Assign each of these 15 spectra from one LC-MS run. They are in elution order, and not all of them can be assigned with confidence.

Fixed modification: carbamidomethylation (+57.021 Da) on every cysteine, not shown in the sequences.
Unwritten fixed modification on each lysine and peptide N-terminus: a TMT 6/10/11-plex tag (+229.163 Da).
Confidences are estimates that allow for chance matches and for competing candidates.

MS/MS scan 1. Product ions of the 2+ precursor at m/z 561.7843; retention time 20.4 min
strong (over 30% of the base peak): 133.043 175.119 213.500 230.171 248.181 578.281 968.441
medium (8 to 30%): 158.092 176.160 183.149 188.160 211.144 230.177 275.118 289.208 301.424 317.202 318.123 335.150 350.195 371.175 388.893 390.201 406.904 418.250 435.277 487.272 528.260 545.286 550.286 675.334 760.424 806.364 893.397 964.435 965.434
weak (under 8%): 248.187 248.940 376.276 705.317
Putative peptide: STCPLCR (0.80); else STCPICR (0.15)
The sequence fits with Ile and with Leu.
Observed mass: 1121.554 Da
Matched peaks (best match): 133.043 (imm(C(cam))); 158.092 (y1-NH3); 175.119 (y1); 230.171 (intact tag); 289.208 (a1); 317.202 (b1); 318.123 (y2-NH3); 335.150 (y2); 371.175 (internal CPL); 418.250 (b2); 528.260 (y4-NH3); 545.286 (y4); 550.286 (a3); 578.281 (b3); 675.334 (b4); 705.317 (y5); 806.364 (y6)

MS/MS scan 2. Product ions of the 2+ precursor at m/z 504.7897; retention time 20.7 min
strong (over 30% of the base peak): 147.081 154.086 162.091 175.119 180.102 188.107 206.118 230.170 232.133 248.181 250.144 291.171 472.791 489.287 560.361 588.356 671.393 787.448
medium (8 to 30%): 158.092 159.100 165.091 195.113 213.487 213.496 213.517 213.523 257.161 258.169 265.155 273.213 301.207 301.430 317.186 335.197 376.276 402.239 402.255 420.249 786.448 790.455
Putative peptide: ATSVM[Oxidation]VR (0.98)
Modified residues: oxidation on M5
Monoisotopic mass: 1007.5637 Da
Mass error: +1.2 ppm
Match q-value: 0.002
Observed mass: 1007.565 Da
Matched peaks: 158.092 (y1-NH3); 175.119 (y1); 230.170 (intact tag); 257.161 (y2-NH3); 273.213 (a1); 301.207 (b1); 402.255 (b2); 472.791 (precursor-CH4SO++); 489.287 (b3); 560.361 (a4); 588.356 (b4); 671.393 (b5-CH4SO)

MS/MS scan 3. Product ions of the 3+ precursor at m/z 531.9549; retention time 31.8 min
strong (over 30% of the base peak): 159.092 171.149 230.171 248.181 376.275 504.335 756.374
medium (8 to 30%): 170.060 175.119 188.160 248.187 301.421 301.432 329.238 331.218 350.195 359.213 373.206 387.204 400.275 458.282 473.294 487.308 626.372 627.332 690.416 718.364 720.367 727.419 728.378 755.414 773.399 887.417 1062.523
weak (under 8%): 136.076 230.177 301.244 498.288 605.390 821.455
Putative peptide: EREEMWQK (0.99)
Modified residues: only the fixed ones
Monoisotopic mass: 1592.8387 Da
Mass error: +2.6 ppm
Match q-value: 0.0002
Observed mass: 1592.843 Da
Matched peaks: 159.092 (imm(W)); 230.171 (intact tag); 331.218 (a1); 359.213 (b1); 376.275 (y1); 387.204 (b4++); 487.308 (y2-NH3); 498.288 (b2-NH3); 504.335 (y2); 627.332 (b3-NH3); 690.416 (y3); 756.374 (b4-NH3); 773.399 (b4); 821.455 (y4); 887.417 (b5-NH3); 1062.523 (y6-NH3)

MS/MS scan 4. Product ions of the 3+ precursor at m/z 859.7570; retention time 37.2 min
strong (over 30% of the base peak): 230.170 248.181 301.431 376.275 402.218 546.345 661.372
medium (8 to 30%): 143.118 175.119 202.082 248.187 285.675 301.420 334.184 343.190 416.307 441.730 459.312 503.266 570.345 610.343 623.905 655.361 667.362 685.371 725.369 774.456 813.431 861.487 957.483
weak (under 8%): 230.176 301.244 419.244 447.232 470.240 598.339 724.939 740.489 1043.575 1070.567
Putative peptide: GDM[Oxidation]ISQSGLSNSTESLDSM[Oxidation]K (0.60)
Observed mass: 2576.249 Da
Matched peaks: 230.170 (intact tag); 376.275 (y1); 402.218 (b2); 459.312 (y2-CH4SO); 546.345 (y3-CH4SO); 598.339 (b4-CH4SO); 610.343 (y3); 661.372 (y4-CH4SO); 685.371 (b5-CH4SO); 725.369 (y4); 774.456 (y5-CH4SO); 813.431 (b6-CH4SO); 861.487 (y6-CH4SO); 957.483 (b8-CH4SO); 1070.567 (b9-CH4SO)

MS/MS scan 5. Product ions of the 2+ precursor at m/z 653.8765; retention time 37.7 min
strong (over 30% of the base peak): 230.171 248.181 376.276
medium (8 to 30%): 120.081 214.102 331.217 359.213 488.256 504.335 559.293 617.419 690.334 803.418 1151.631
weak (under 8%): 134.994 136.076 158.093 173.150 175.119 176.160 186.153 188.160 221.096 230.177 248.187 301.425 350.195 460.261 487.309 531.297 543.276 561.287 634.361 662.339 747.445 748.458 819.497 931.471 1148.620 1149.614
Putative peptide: EEAMLQK (0.99)
Modified residues: only the fixed ones
Monoisotopic mass: 1305.7368 Da
Mass error: +1.2 ppm
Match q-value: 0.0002
Observed mass: 1305.738 Da
Matched peaks: 230.171 (intact tag); 331.217 (a1); 359.213 (b1); 376.276 (y1); 460.261 (a2); 487.309 (y2-NH3); 488.256 (b2); 504.335 (y2); 531.297 (a3); 559.293 (b3); 617.419 (y3); 662.339 (a4); 690.334 (b4); 748.458 (y4); 803.418 (b5); 819.497 (y5); 931.471 (b6)

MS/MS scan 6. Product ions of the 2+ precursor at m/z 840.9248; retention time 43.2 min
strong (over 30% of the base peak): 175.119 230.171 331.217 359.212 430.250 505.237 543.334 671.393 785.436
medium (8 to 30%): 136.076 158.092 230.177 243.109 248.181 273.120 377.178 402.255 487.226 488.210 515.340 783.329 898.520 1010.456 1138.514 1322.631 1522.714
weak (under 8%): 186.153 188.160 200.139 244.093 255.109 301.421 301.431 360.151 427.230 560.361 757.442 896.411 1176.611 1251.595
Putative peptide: EALQNIYDQSDR (0.99)
Modified residues: only the fixed ones
Monoisotopic mass: 1679.8318 Da
Mass error: +1.9 ppm
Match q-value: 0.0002
Observed mass: 1679.835 Da
Matched peaks: 136.076 (imm(Y)); 158.092 (y1-NH3); 175.119 (y1); 230.171 (intact tag); 243.109 (internal QN); 244.093 (internal DQ); 273.120 (y2-NH3); 331.217 (a1); 359.212 (b1); 360.151 (y3-NH3); 377.178 (y3); 402.255 (a2); 427.230 (internal ALQN); 430.250 (b2); 487.226 (y4-H2O); 488.210 (y4-NH3); 505.237 (y4); 515.340 (a3); 543.334 (b3); 671.393 (b4); 757.442 (a5); 783.329 (y6); 785.436 (b5); 896.411 (y7); 898.520 (b6); 1010.456 (y8); 1138.514 (y9); 1176.611 (b8); 1251.595 (y10); 1322.631 (y11)

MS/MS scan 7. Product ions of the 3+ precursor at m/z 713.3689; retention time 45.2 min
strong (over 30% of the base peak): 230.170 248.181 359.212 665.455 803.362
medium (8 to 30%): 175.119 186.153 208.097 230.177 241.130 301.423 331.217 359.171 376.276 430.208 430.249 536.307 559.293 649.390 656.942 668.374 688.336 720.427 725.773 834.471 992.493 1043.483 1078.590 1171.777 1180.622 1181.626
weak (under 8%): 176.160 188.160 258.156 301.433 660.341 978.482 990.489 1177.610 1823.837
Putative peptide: EAEEDTRPFNALCK (0.99)
Modified residues: only the fixed ones
Monoisotopic mass: 2137.0879 Da
Mass error: -1.4 ppm
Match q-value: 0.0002
Observed mass: 2137.085 Da
Matched peaks: 230.170 (intact tag); 331.217 (a1); 359.171 (internal PFN); 359.212 (b1); 376.276 (y1); 430.208 (internal PFNA); 430.249 (b2); 536.307 (y2); 559.293 (b3); 649.390 (y3); 660.341 (a4); 668.374 (y9++); 688.336 (b4); 720.427 (y4); 803.362 (b5); 834.471 (y5); 1043.483 (b7-NH3); 1078.590 (y7)

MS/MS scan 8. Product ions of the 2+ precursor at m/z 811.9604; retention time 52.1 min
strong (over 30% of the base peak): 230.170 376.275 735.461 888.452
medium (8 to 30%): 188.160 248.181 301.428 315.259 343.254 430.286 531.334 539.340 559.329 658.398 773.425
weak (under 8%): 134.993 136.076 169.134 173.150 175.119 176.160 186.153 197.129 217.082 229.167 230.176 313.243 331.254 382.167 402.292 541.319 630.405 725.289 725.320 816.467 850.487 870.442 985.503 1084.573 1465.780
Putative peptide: LSEVDDPVYK (0.99)
Modified residues: only the fixed ones
Monoisotopic mass: 1621.8969 Da
Mass error: +5.8 ppm
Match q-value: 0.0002
Observed mass: 1621.906 Da
Matched peaks: 136.076 (imm(Y)); 169.134 (internal PV-CO); 197.129 (internal PV); 217.082 (internal SE); 230.170 (intact tag); 315.259 (a1); 343.254 (b1); 376.275 (y1); 402.292 (a2); 430.286 (b2); 531.334 (a3); 539.340 (y2); 541.319 (b3-H2O); 559.329 (b3); 630.405 (a4); 658.398 (b4); 735.461 (y4); 773.425 (b5); 850.487 (y5); 870.442 (b6-H2O); 888.452 (b6); 985.503 (b7); 1084.573 (b8)

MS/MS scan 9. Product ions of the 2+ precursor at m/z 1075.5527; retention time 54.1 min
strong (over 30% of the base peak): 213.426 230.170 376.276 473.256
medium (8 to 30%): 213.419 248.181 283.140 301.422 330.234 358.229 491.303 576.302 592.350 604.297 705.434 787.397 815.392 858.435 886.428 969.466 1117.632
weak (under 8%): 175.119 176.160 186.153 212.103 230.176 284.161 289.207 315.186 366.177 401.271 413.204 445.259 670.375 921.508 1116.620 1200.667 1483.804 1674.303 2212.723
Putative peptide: QDMPNAM[Oxidation]PVSELTDK (0.99)
Modified residues: oxidation on M7
Monoisotopic mass: 2149.0801 Da
Mass error: +5.0 ppm
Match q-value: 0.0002
Observed mass: 2149.091 Da
Matched peaks: 212.103 (internal PN); 230.170 (intact tag); 283.140 (internal PNA); 284.161 (internal PVS); 330.234 (a1); 358.229 (b1); 376.276 (y1); 413.204 (internal PVSE); 445.259 (a2); 473.256 (b2); 491.303 (y2); 576.302 (a3); 592.350 (y3); 604.297 (b3); 705.434 (y4); 787.397 (a5); 815.392 (b5); 858.435 (a6); 886.428 (b6); 921.508 (y6); 969.466 (b7-CH4SO); 1117.632 (y8); 1200.667 (y9-CH4SO)

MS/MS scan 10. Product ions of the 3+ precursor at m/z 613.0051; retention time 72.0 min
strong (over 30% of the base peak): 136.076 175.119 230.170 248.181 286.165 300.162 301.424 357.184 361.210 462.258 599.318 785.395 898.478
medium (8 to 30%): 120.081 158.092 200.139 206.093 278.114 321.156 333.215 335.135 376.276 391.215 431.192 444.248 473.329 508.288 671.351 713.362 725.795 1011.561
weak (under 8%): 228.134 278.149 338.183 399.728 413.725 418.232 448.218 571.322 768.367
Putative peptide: MTHNLLLNYGLYR (0.99)
Modified residues: only the fixed ones
Monoisotopic mass: 1835.9919 Da
Mass error: +0.8 ppm
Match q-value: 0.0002
Observed mass: 1835.993 Da
Matched peaks: 136.076 (imm(Y)); 158.092 (y1-NH3); 175.119 (y1); 200.139 (internal NL-CO); 228.134 (internal NL); 230.170 (intact tag); 278.114 (internal NY); 300.162 (b3++); 321.156 (y2-NH3); 333.215 (a1); 335.135 (internal NYG); 338.183 (y2); 357.184 (b4++); 361.210 (b1); 413.725 (b5++); 444.248 (b2-H2O); 448.218 (internal LNYG); 462.258 (b2); 508.288 (y4); 571.322 (a3); 599.318 (b3); 671.351 (y5); 713.362 (b4); 768.367 (y6-NH3); 785.395 (y6); 898.478 (y7); 1011.561 (y8)

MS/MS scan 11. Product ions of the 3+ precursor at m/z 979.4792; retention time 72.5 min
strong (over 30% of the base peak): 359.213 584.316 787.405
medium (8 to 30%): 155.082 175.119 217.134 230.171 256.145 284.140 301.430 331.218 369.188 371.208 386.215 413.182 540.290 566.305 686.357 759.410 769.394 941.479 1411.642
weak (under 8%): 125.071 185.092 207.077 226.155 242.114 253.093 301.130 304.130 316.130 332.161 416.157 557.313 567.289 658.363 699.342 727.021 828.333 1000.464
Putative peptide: EPTETPGPFSPGVPWEYHDPTPNR (0.90)
Modified residues: only the fixed ones
Monoisotopic mass: 2935.3980 Da
Mass error: +6.1 ppm
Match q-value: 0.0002
Observed mass: 2935.416 Da
Matched peaks: 155.082 (internal PG); 175.119 (y1); 185.092 (internal SP); 230.171 (intact tag); 242.114 (internal SPG); 253.093 (internal HD); 256.145 (internal PW-CO); 284.140 (internal PW); 301.130 (internal YH); 316.130 (internal WE); 331.218 (a1); 332.161 (internal PFS); 359.213 (b1); 369.188 (y3-NH3); 386.215 (y3); 413.182 (internal PWE); 416.157 (internal YHD); 557.313 (b3); 566.305 (y5-H2O); 567.289 (y5-NH3); 584.316 (y5); 658.363 (a4); 686.357 (b4); 699.342 (y6); 759.410 (a5); 769.394 (b5-H2O); 787.405 (b5); 828.333 (internal PWEYHD); 941.479 (b7); 1411.642 (y11)

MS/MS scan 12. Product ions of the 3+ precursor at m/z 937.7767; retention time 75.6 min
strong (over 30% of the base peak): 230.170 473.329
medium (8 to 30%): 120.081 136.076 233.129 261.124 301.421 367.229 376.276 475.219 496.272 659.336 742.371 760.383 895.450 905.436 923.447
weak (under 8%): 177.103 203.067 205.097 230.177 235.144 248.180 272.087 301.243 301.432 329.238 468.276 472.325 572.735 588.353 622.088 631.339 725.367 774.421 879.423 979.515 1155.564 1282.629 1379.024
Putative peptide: HEYTYPYVDSSDFGFGEDPK (0.99)
Modified residues: only the fixed ones
Monoisotopic mass: 2810.3117 Da
Mass error: -1.2 ppm
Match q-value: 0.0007
Observed mass: 2810.308 Da
Matched peaks: 120.081 (imm(F)); 136.076 (imm(Y)); 177.103 (internal FG-CO); 203.067 (internal DS); 205.097 (internal FG); 230.170 (intact tag); 233.129 (internal YP-CO); 261.124 (internal YP); 367.229 (b1); 376.276 (y1); 468.276 (a2); 473.329 (y2); 475.219 (internal PYVD); 496.272 (b2); 588.353 (y3); 631.339 (a3); 659.336 (b3); 742.371 (b4-H2O); 760.383 (b4); 774.421 (y5); 895.450 (a5); 905.436 (b5-H2O); 923.447 (b5); 1282.629 (b8)

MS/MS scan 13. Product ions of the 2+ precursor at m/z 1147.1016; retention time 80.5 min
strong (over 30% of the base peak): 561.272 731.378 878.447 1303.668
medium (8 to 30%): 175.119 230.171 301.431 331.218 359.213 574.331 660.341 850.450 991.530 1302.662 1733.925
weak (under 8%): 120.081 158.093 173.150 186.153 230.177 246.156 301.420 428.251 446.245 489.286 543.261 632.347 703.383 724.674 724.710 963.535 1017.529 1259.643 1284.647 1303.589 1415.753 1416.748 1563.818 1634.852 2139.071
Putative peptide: ESDVAFIPTSGLSGENLTAR (0.99)
Modified residues: only the fixed ones
Monoisotopic mass: 2292.1800 Da
Mass error: +3.7 ppm
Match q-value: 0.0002
Observed mass: 2292.189 Da
Matched peaks: 120.081 (imm(F)); 158.093 (y1-NH3); 175.119 (y1); 230.171 (intact tag); 246.156 (y2); 331.218 (a1); 359.213 (b1); 446.245 (b2); 543.261 (b3-H2O); 561.272 (b3); 574.331 (y5); 632.347 (a4); 660.341 (b4); 703.383 (a5); 731.378 (b5); 850.450 (a6); 878.447 (b6); 963.535 (a7); 991.530 (b7); 1017.529 (y10); 1284.647 (y13-H2O); 1302.662 (y13); 1303.668 (y13 isotope); 1415.753 (y14); 1416.748 (y14 isotope)

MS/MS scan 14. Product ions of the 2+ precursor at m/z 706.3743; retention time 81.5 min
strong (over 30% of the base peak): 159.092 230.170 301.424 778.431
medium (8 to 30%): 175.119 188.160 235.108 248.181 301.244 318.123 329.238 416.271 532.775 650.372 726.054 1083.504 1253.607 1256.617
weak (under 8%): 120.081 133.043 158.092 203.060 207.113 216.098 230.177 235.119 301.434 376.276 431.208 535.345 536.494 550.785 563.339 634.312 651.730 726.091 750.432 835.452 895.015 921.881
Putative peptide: VSFSQWLCR (0.99)
Modified residues: only the fixed ones
Monoisotopic mass: 1410.7281 Da
Mass error: +4.2 ppm
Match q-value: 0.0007
Observed mass: 1410.734 Da
Matched peaks: 120.081 (imm(F)); 133.043 (imm(C(cam))); 158.092 (y1-NH3); 159.092 (imm(W)); 175.119 (y1); 207.113 (internal SF-CO); 216.098 (internal SQ); 230.170 (intact tag); 235.108 (internal SF); 301.244 (a1); 318.123 (y2-NH3); 329.238 (b1); 416.271 (b2); 431.208 (y3-NH3); 535.345 (a3); 563.339 (b3); 634.312 (y4); 650.372 (b4); 750.432 (a5); 778.431 (b5); 1083.504 (y8)

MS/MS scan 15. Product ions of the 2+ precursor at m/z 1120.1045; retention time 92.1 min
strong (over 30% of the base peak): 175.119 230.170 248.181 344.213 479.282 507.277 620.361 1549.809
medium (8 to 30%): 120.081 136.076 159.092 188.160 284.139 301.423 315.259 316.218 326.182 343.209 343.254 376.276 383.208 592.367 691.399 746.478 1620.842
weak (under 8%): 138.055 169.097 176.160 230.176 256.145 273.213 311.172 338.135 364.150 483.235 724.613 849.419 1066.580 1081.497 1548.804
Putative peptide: NYLAPAWGAPWVINNPAR (0.90)
Modified residues: only the fixed ones
Monoisotopic mass: 2238.1901 Da
Mass error: +1.9 ppm
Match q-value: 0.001
Observed mass: 2238.194 Da
Matched peaks: 136.076 (imm(Y)); 159.092 (imm(W)); 169.097 (internal AP); 175.119 (y1); 230.170 (intact tag); 256.145 (internal PW-CO); 284.139 (internal PW); 316.218 (a1); 326.182 (y3-NH3); 343.209 (y3); 344.213 (b1); 383.208 (internal PWV); 479.282 (a2); 483.235 (internal PAWGA); 507.277 (b2); 592.367 (a3); 620.361 (b3); 691.399 (b4); 1066.580 (y9); 1548.804 (y14)

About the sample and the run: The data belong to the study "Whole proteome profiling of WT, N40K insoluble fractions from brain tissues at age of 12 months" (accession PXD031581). In terms of species, the sample is from Mus musculus. Conditions of this sample: run type: fraction series; material: hippocampus; time: 12 months of age; extract: RIPA-insoluble fraction (8 M urea, 2% SDS); tmt mix: wild type and N40K transgenic; fraction: 35. The peptides result from digestion with trypsin. Recorded with HCD fragmentation (instrument: Q Exactive HF).